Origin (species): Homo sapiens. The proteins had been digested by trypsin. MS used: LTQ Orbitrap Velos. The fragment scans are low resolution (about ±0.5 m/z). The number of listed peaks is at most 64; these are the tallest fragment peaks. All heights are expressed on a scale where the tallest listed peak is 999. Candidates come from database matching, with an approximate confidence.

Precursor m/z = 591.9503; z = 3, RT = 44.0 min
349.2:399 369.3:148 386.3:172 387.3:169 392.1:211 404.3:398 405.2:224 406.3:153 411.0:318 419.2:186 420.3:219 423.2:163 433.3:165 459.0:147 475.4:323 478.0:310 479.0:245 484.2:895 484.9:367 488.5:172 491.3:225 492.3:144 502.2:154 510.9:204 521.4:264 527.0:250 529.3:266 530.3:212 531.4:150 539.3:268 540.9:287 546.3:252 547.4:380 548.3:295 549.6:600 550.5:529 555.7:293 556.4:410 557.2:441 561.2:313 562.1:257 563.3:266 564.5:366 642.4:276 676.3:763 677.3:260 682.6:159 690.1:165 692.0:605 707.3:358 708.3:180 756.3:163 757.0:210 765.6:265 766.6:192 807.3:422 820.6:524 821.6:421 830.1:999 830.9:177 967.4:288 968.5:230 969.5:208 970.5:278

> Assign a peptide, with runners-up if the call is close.
HNPTGTVLFMGQVM(+15.99)EP
Estimated confidence: 99%

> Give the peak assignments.
| m/z | ion |
|---|---|
| 349.2 | b3 |
| 392.1 | y3 |
| 411.0 | b8^2 |
| 484.2 | b9^2 |
| 491.3 | y4 |
| 540.9 | b10-H2O^2 |
| 642.4 | b12^2 |
| 676.3 | y6 |
| 677.3 | y6 13C |
| 692.0 | b13^2 |
| 707.3 | b7 |
| 708.3 | b7 13C |
| 765.6 | b14^2 |
| 807.3 | y7 |
| 830.1 | b15^2 |
| 967.4 | b9 |

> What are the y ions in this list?
y3, y4, y6 and y7.

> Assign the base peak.
For m/z 830.1, the assignment is b15^2: the first 15 residues (HNPTGTVLFMGQVME), charge 2+.

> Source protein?
Plasminogen activator inhibitor 1 (SERPINE1, P05121), residues 387 to 402.

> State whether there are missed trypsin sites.
Missed sites: 0.